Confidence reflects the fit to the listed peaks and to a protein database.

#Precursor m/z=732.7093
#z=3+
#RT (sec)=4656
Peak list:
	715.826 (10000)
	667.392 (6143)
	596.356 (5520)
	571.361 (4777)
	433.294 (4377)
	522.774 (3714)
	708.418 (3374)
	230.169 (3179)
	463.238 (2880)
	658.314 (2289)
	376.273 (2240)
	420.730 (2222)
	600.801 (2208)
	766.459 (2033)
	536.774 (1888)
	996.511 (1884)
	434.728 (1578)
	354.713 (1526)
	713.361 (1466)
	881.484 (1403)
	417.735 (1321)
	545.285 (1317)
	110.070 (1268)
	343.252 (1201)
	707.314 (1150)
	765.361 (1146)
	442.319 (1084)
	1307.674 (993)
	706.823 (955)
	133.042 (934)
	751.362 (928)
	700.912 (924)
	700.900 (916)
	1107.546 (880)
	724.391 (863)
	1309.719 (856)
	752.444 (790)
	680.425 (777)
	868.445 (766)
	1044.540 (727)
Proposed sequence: (tmt)-LVEHC(cam)GFQDDVAYGK(tmt)
How sure: firm, 99%
Mods: a TMT 6/10/11-plex tag on the N-terminus, carbamidomethylation on C5 and a TMT 6/10/11-plex tag on K15 | Formula: C92[13C]8H152N22[15N]2O29S | Error: -1.2 ppm | Share of listed intensity explained: 80% | Bond coverage: 14 of 14 | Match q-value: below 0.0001 | From protein: Unconventional myosin-Id (MYO1E, A0ABI7Y7B4) | Observed mass: 2195.106 Da | Stretches of unproven order: none
Fragment annotation: 110.070 (H immonium), 133.042 (C(cam) immonium), 230.169 (tag ion), 343.252 (b1), 354.713 (b4²⁺), 376.273 (y1), 433.294 (y2), 434.728 (b5²⁺), 442.319 (b2), 463.238 (b6²⁺), 536.774 (b7²⁺), 571.361 (b3), 596.356 (y3), 600.801 (b8²⁺), 658.314 (b9²⁺), 667.392 (y4), 680.425 (a4), 706.823 (b10-H2O²⁺), 707.314 (b10-NH3²⁺), 708.418 (b4), 715.826 (b10²⁺), 765.361 (b11²⁺), 766.459 (y5), 868.445 (b5), 881.484 (y6), 996.511 (y7), 1107.546 (y8-NH3)

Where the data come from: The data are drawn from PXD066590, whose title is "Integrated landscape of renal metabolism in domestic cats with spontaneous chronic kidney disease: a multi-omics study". Taxonomy: Felis catus. The sample: material: kidney cortex. The protein sample was treated with trypsin for digestion. Run on Orbitrap Fusion Lumos.